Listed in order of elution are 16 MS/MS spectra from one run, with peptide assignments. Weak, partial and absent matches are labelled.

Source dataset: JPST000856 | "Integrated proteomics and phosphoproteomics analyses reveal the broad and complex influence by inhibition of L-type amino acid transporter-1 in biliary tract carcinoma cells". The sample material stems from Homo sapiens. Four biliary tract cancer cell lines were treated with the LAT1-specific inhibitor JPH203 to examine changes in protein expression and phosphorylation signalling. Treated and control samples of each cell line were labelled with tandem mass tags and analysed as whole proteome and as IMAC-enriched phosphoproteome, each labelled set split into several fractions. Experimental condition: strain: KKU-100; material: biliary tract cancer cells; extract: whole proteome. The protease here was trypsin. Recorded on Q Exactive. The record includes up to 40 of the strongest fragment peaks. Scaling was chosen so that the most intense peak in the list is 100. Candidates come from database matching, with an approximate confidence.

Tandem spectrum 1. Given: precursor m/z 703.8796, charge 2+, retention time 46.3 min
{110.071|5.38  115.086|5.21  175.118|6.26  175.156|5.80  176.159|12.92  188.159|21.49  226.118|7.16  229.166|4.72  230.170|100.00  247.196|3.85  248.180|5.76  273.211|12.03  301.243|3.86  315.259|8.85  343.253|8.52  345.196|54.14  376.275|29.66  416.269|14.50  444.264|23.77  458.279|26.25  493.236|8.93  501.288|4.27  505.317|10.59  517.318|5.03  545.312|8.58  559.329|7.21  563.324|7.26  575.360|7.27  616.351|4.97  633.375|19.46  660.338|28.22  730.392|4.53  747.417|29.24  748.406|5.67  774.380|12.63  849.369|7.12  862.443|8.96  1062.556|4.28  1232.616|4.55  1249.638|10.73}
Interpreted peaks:
tag ion 230.170
b1 345.196
y1 376.275
y4 747.417
b4 660.338
b2 444.264
y3 633.375
a2 416.269
b5 774.380
y2 505.317
y5 862.443
b3 545.312
a3 517.318
y3-NH3 616.351
y4-NH3 730.392
y7 1062.556
Best hit: [TMT6plex]-DVTN[Deamidated]NQEK[TMT6plex] (98%)
Modifications: a TMT 6/10/11-plex tag on the N-terminus, deamidation on N4 and a TMT 6/10/11-plex tag on K8
Monoisotopic mass: 1405.7455 Da
Intensity explained: 64%
Protein's organism: Homo sapiens
Observed mass: 1405.745 Da

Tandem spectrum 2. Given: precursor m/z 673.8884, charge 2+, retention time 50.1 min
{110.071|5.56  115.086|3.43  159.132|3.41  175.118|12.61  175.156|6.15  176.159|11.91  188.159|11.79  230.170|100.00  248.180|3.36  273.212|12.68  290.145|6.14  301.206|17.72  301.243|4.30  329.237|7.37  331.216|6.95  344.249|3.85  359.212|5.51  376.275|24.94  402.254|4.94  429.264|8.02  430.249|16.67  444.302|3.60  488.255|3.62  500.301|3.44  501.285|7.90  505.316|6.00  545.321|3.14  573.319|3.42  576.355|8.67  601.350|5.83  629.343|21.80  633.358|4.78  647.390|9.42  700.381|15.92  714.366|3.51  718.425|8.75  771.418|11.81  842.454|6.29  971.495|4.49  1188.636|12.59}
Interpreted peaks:
tag ion 230.170
y1 376.275
b4 629.343
b1 301.206
b2 430.249
b5 700.381
a1 273.212
b6 771.418
y4 647.390
y5 718.425
y3 576.355
b3 501.285
b7 842.454
y2 505.316
a4 601.350
a2 402.254
b8 971.495
Best hit: [TMT6plex]-AQ[Deamidated]AQAAAEK[TMT6plex] (70%); alternatively [TMT6plex]-AQAQ[Deamidated]AAAEK[TMT6plex] (25%)
The fragments leave the site open.
Protein's organism: Homo sapiens
Observed mass: 1345.762 Da

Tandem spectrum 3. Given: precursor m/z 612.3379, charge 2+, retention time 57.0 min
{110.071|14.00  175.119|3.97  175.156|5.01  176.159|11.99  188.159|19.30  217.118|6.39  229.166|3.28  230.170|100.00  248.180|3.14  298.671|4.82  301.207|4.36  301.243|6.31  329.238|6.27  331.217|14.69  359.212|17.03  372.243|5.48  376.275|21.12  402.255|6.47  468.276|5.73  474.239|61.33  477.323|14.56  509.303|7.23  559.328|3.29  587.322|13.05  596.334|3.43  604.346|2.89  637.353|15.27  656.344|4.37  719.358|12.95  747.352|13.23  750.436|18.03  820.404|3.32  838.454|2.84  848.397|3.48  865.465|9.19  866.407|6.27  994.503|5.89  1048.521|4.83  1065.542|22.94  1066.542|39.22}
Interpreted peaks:
tag ion 230.170
b2 474.239
y1 376.275
y5 750.436
b1 359.212
y4 637.353
a1 331.217
b3 587.322
y6 865.465
b6 848.397
a6 820.404
a3 559.328
Best hit: [TMT6plex]-Q[Deamidated]DLM[Oxidation]GGK[TMT6plex] (98%)
Modifications: a TMT 6/10/11-plex tag on the N-terminus, deamidation on Q1, oxidation on M4 and a TMT 6/10/11-plex tag on K7
Monoisotopic mass: 1222.6633 Da
Intensity explained: 53%
Protein's organism: Homo sapiens
Observed mass: 1222.661 Da

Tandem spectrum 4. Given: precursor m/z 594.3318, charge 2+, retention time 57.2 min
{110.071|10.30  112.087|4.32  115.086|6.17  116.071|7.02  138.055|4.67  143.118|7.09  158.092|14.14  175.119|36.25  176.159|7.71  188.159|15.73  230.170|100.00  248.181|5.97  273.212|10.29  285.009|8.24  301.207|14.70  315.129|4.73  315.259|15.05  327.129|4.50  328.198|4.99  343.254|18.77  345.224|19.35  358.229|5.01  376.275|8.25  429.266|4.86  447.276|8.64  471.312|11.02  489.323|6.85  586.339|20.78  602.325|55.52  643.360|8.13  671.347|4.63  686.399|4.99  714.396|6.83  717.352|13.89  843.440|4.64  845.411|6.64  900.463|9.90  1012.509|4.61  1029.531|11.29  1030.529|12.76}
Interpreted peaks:
tag ion 230.170
y6 602.325
y1 175.119
b3 586.339
y3 345.224
b1 343.254
a1 315.259
y1-NH3 158.092
y7 717.352
b2 471.312
b7 900.463
b4 643.360
b5 714.396
y8 845.411
a5 686.399
y3-NH3 328.198
GAQ[Deamidated]G internal 315.129
b6 843.440
R-NH3 immonium 112.087
Best hit: [TMT6plex]-IQN[Deamidated]GAQ[Deamidated]GIR (99%)
Modifications: a TMT 6/10/11-plex tag on the N-terminus, deamidation on N3 and deamidation on Q6
Monoisotopic mass: 1186.6509 Da
Intensity explained: 68%
Protein's organism: Homo sapiens
Observed mass: 1186.649 Da

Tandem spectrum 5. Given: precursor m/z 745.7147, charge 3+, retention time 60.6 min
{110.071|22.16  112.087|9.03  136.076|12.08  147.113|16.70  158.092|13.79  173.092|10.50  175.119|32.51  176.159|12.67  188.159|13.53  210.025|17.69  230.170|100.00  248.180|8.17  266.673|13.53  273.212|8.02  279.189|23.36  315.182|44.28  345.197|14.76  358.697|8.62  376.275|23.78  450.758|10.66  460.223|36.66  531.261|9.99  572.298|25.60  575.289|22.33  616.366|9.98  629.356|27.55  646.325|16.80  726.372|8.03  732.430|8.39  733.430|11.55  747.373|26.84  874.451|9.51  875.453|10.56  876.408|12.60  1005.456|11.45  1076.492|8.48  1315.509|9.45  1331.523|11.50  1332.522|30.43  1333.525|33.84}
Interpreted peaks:
tag ion 230.170
b4(2+) 315.182
y1 175.119
b4 629.356
y8 747.373
y6 575.289
y7 646.325
y1-NH3 158.092
y9 876.408
y10 1005.456
b7(2+) 450.758
R-NH3 immonium 112.087
b5(2+) 358.697
y11 1076.492
Best hit: [TMT6plex]-RAGN[Deamidated]SLAASTAEETAGSAQGR (90%)
Modifications: a TMT 6/10/11-plex tag on the N-terminus and deamidation on N4
Monoisotopic mass: 2234.1090 Da
Intensity explained: 46%
Protein's organism: Homo sapiens
Observed mass: 2234.122 Da

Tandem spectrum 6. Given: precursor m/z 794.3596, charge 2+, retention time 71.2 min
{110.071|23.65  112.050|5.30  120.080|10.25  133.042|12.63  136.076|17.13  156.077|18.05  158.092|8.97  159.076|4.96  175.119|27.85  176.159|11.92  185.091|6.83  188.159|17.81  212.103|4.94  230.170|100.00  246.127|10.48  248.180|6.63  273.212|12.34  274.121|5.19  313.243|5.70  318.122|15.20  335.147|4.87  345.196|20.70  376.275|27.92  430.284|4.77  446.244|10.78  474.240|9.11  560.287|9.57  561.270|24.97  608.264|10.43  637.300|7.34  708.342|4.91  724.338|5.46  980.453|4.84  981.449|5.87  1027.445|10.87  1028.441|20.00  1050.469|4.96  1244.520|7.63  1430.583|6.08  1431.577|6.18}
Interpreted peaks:
tag ion 230.170
y1 175.119
b3 561.270
b1 345.196
y2-NH3 318.122
C(cam) immonium 133.042
y8 1027.445
b2 446.244
y4 608.264
F immonium 120.080
y1-NH3 158.092
b7+i 981.449
b4 708.342
y2 335.147
b7 980.453
Best hit: [TMT6plex]-DTN[Deamidated]FGTNC[Carbamidomethyl]IC[Carbamidomethyl]R (95%)
Modifications: a TMT 6/10/11-plex tag on the N-terminus, deamidation on N3, carbamidomethylation on C8 and carbamidomethylation on C10
Monoisotopic mass: 1586.7020 Da
Intensity explained: 51%
Protein's organism: Homo sapiens
Observed mass: 1586.705 Da

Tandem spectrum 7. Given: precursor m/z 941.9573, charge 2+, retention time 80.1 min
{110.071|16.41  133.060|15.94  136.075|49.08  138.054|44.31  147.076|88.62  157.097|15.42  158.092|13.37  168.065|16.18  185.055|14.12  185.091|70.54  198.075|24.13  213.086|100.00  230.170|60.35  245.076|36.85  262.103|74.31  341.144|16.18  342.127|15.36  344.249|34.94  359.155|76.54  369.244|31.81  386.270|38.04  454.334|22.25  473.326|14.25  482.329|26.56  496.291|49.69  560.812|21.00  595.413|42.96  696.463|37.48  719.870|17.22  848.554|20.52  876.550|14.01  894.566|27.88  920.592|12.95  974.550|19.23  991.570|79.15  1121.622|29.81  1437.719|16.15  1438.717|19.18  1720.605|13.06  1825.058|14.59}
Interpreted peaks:
PD internal 213.086
y1 147.076
b6 991.570
y3 359.155
y2 262.103
SP internal 185.091
tag ion 230.170
Y immonium 136.075
b3-NH3 595.413
b1 386.270
b4-NH3 696.463
y2-NH3 245.076
b2-NH3 482.329
b7(2+) 560.812
a5 848.554
b6-NH3 974.550
b10+i 1438.717
y3-H2O 341.144
b10 1437.719
SP-CO internal 157.097
y3-NH3 342.127
b5 876.550
Best hit: [TMT6plex]-RIITYN[Deamidated]EAMDSPDQ (98%)
Modifications: a TMT 6/10/11-plex tag on the N-terminus and deamidation on N6
Monoisotopic mass: 1881.8981 Da
Intensity explained: 69%
Protein's organism: Homo sapiens
Observed mass: 1881.900 Da

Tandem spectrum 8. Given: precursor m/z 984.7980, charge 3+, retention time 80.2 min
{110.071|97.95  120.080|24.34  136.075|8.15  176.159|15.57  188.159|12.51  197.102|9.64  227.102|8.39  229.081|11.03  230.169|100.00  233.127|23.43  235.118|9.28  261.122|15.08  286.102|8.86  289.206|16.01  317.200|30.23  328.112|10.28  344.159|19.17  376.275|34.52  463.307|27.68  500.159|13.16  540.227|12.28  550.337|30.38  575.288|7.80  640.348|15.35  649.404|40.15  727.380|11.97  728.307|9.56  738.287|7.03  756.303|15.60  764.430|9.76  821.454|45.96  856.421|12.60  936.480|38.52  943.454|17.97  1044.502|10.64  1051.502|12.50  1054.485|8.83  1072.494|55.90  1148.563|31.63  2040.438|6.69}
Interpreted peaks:
tag ion 230.169
H immonium 110.071
b8 1072.494
y6 821.454
y4 649.404
y7 936.480
y1 376.275
y9 1148.563
y3 550.337
b1 317.200
y2 463.307
F immonium 120.080
PY-CO internal 233.127
b7 943.454
a1 289.206
b4 640.348
PY internal 261.122
PN[Deamidated]N[Deamidated]GD internal 500.159
b6 856.421
y8 1051.502
PPESE internal 540.227
b5 727.380
a8 1044.502
PN[Deamidated]N[Deamidated] internal 328.112
y5 764.430
HP internal 235.118
b8-H2O 1054.485
PE internal 227.102
Y immonium 136.075
Best hit: [TMT6plex]-SPPESESEPYTFSHPN[Deamidated]N[Deamidated]GDVSSK[TMT6plex] (99%)
Modifications: a TMT 6/10/11-plex tag on the N-terminus, deamidation on N16, deamidation on N17 and a TMT 6/10/11-plex tag on K23
Monoisotopic mass: 2951.3714 Da
Intensity explained: 86%
Protein's organism: Homo sapiens
Observed mass: 2951.372 Da

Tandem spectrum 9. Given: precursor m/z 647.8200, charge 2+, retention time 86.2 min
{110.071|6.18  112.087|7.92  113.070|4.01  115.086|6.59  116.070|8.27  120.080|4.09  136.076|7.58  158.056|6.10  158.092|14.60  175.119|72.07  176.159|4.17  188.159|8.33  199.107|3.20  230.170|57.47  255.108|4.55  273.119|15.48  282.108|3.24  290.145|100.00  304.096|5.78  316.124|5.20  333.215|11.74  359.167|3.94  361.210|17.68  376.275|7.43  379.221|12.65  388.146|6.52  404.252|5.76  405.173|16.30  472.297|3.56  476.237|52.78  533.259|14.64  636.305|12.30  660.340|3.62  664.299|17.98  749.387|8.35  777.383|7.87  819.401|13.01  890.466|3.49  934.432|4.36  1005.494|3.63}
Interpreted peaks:
y2 290.145
y1 175.119
tag ion 230.170
b2 476.237
b4 664.299
b1 361.210
y3 405.173
y2-NH3 273.119
b3 533.259
y1-NH3 158.092
y7 819.401
a4 636.305
a1 333.215
a5 749.387
R-NH3 immonium 112.087
b5 777.383
y3-NH3 388.146
N[Deamidated]GM internal 304.096
y8 934.432
b7 1005.494
b6 890.466
Best hit: [TMT6plex]-MN[Deamidated]GMLLN[Deamidated]DR (99%)
Modifications: a TMT 6/10/11-plex tag on the N-terminus, deamidation on N2 and deamidation on N7
Monoisotopic mass: 1293.6260 Da
Intensity explained: 81%
Observed mass: 1293.625 Da

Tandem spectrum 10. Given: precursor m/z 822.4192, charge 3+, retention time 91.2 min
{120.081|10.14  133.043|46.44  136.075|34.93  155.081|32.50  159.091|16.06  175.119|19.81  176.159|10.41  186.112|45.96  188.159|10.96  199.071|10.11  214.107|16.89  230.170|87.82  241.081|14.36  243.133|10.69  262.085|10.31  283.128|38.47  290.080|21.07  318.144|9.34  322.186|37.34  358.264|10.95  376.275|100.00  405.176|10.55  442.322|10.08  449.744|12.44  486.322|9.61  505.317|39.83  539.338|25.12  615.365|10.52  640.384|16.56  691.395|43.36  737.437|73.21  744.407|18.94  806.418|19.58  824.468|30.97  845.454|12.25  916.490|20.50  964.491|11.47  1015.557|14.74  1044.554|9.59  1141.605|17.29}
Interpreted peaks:
y1 376.275
tag ion 230.170
y3 691.395
y2 505.317
b6 916.490
y4 806.418
b4 744.407
W immonium 159.091
b7 1015.557
b6-H2O(2+) 449.744
b5 845.454
y6 964.491
y1-H2O 358.264
b3 615.365
b2 486.322
Best hit: K[TMT6plex]QEETAVLEEDSADWEK[TMT6plex] (90%); alternatively [TMT6plex]-KQEETAVLEEDSADWEK[TMT6plex] (5%)
The fragments leave the site open.
Modifications: a TMT 6/10/11-plex tag on K1 and a TMT 6/10/11-plex tag on K17
Monoisotopic mass: 2464.2375 Da
Intensity explained: 43%
Protein's organism: Homo sapiens
Observed mass: 2464.236 Da

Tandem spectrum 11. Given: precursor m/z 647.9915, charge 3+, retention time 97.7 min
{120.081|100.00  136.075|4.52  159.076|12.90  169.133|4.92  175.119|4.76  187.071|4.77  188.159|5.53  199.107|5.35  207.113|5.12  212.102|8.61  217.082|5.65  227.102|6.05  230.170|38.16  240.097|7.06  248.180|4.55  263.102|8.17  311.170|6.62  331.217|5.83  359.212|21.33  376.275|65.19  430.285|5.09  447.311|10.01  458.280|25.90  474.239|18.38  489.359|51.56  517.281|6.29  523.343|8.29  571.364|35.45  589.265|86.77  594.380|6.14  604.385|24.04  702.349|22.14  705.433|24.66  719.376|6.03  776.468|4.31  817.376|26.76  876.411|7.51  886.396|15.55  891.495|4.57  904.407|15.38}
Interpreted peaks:
F immonium 120.081
b3 589.265
y1 376.275
y2 489.359
tag ion 230.170
b5 817.376
y4 705.433
y3 604.385
b4 702.349
b1 359.212
b2 474.239
b6-H2O 886.396
b6 904.407
N[Deamidated]A-CO internal 159.076
FN[Deamidated] internal 263.102
a6 876.411
a1 331.217
TD internal 217.082
N[Deamidated]A internal 187.071
y6 891.495
y5 776.468
Best hit: [TMT6plex]-EDDLN[Deamidated]SFN[Deamidated]ATDLK[TMT6plex] (98%)
Modifications: a TMT 6/10/11-plex tag on the N-terminus, deamidation on N5, deamidation on N8 and a TMT 6/10/11-plex tag on K13
Monoisotopic mass: 1940.9621 Da
Intensity explained: 77%
Protein's organism: Homo sapiens
Observed mass: 1940.953 Da

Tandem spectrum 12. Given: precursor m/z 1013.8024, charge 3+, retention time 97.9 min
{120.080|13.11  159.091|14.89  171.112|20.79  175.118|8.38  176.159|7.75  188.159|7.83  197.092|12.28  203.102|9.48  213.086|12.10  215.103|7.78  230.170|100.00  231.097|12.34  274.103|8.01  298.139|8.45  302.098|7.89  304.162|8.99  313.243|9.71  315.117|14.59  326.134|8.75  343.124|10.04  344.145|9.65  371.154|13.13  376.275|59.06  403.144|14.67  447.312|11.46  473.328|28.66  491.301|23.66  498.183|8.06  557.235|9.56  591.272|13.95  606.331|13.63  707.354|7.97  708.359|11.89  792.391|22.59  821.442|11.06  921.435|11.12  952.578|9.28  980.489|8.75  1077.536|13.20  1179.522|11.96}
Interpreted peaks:
tag ion 230.170
y1 376.275
y2 491.301
y5 792.391
a2 171.112
W immonium 159.091
y3 606.331
b8 1077.536
b4 371.154
F immonium 120.080
y8 1179.522
y6 921.435
PSWAD internal 557.235
TGD internal 274.103
GED internal 302.098
Best hit: PTGDFDSK[TMT6plex]PSWADQVEEEGEDDK[TMT6plex] (90%)
Modifications: a TMT 6/10/11-plex tag on K8 and a TMT 6/10/11-plex tag on K23
Monoisotopic mass: 3038.4035 Da
Intensity explained: 56%
Protein's organism: Homo sapiens
Observed mass: 3038.385 Da

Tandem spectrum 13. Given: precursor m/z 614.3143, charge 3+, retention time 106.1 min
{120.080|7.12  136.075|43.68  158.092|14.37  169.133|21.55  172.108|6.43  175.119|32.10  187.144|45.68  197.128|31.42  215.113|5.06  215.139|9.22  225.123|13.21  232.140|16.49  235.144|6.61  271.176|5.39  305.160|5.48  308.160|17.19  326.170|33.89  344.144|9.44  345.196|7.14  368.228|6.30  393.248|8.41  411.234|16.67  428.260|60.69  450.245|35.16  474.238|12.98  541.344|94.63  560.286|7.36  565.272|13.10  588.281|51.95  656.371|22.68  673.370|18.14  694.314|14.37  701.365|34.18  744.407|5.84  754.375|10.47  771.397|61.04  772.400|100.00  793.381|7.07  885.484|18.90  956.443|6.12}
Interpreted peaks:
b5 772.400
b3 588.281
Y immonium 136.075
y3 450.245
b4 701.365
y1 175.119
b6 885.484
a4 673.370
y1-NH3 158.092
y5 694.314
y4 565.272
b2 474.238
VEN[Deamidated] internal 344.144
a3 560.286
b1 345.196
F immonium 120.080
y6 793.381
y7 956.443
a5 744.407
y2-NH3 305.160
Best hit: [TMT6plex]-DENLALYVEN[Deamidated]QFR (98%)
Modifications: a TMT 6/10/11-plex tag on the N-terminus and deamidation on N10
Monoisotopic mass: 1839.9206 Da
Intensity explained: 47%
Protein's organism: Homo sapiens
Observed mass: 1839.921 Da

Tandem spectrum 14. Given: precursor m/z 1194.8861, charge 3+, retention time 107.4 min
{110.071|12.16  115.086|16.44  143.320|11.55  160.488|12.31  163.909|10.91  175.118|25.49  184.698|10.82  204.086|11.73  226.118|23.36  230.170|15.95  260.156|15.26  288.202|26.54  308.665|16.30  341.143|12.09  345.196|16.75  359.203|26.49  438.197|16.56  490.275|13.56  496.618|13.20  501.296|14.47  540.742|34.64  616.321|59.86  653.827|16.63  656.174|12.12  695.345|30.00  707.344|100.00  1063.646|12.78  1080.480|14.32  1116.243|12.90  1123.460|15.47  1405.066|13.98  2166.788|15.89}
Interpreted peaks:
y6 707.344
b3 616.321
b7(2+) 540.742
b10-H2O(2+) 695.345
y3 359.203
y1 175.118
PQ internal 226.118
b9(2+) 653.827
NEPP internal 438.197
b3(2+) 308.665
tag ion 230.170
y10 1123.460
b2 501.296
b7 1080.480
NEP internal 341.143
Best hit: [TMT6plex]-RDN[Deamidated]SDFDLLTVSETANEPPQDEGN[Deamidated]SFNSPR (80%); alternatively [TMT6plex]-RDN[Deamidated]SDFDLLTVSETANEPPQDEGNSFNSPR at M+1 (5%)
Deamidation and a 13C precursor both add about 1 Da.
Protein's organism: Homo sapiens
Observed mass: 3581.636 Da

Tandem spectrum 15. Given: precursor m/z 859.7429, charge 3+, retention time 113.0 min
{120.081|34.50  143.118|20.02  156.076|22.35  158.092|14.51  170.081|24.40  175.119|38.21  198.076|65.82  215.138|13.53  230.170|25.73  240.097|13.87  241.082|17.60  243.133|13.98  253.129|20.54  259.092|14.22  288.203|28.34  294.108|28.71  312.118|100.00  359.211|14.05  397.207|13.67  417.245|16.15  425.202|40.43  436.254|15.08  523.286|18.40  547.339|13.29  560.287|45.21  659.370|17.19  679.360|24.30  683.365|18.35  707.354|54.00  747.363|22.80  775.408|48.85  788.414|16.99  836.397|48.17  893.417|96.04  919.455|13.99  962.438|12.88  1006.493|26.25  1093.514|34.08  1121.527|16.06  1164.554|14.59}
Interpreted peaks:
b7 893.417
b5 707.354
b6 836.397
b4 560.287
y1 175.119
F immonium 120.081
y2 288.203
b8 1006.493
tag ion 230.170
a5 679.360
EE-H2O internal 241.082
y5 659.370
y6 788.414
y3 417.245
b9 1121.527
y1-NH3 158.092
EE internal 259.092
b1 359.211
EL internal 243.133
EL-CO internal 215.138
Best hit: [TMT6plex]-EGSGFEGLDSSTASSM[Oxidation]ELEELR at M+1 (90%)
Modifications: a TMT 6/10/11-plex tag on the N-terminus and oxidation on M16
Monoisotopic mass: 2575.1798 Da
Intensity explained: 51%
Protein's organism: Homo sapiens
Observed mass: 2576.207 Da (M+1 peak)

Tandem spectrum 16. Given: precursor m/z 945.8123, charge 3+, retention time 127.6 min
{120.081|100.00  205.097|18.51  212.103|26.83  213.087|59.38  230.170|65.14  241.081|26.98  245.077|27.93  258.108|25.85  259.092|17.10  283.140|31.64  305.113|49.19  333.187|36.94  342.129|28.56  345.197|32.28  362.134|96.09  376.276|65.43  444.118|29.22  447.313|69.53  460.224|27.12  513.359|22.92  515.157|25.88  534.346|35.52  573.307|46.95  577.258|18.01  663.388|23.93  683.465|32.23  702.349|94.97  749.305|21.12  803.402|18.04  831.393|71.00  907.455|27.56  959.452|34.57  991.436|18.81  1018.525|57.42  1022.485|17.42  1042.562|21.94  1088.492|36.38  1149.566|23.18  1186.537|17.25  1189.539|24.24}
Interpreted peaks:
b4 702.349
b5 831.393
y2 447.313
y1 376.276
tag ion 230.170
y7 1018.525
b3 573.307
b7 1088.492
y3 534.346
b6 959.452
b1 345.197
b2 460.224
EE-H2O internal 241.081
EQ internal 258.108
b8 1189.539
y4 663.388
y8 1149.566
a5 803.402
EE internal 259.092
Best hit: [TMT6plex]-N[Deamidated]DIEEQETLLGTIMPEEESAK[TMT6plex] (99%)
Modifications: a TMT 6/10/11-plex tag on the N-terminus, deamidation on N1 and a TMT 6/10/11-plex tag on K21
Monoisotopic mass: 2834.4149 Da
Intensity explained: 52%
Protein's organism: Homo sapiens
Observed mass: 2834.415 Da